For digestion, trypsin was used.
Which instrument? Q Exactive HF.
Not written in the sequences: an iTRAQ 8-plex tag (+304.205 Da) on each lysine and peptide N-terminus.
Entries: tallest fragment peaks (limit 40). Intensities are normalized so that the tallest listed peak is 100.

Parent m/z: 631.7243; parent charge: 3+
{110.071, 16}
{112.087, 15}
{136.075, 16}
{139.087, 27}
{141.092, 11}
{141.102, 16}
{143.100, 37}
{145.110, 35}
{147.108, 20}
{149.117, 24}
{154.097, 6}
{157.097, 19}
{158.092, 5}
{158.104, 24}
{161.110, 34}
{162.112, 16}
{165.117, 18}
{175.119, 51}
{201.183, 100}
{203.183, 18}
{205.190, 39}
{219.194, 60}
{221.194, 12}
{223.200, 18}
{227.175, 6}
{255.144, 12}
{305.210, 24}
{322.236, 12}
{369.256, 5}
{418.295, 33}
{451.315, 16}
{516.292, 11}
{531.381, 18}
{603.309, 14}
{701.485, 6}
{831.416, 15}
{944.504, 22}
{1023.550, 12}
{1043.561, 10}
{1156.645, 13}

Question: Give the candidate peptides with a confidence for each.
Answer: KLVIVEGELER
Estimated confidence: very likely, 95%
Not ruled out: nothing close

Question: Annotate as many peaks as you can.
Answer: 175.119 y1 | 603.309 y5 | 831.416 y7 | 944.504 y8 | 1043.561 y9 | 1156.645 y10 | 369.256 b1^2+ | 158.092 y1-17 | 112.087 immonium R-17 | 305.210 cleaved tag

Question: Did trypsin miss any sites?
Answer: No cut occurred after K1, so the count is 1.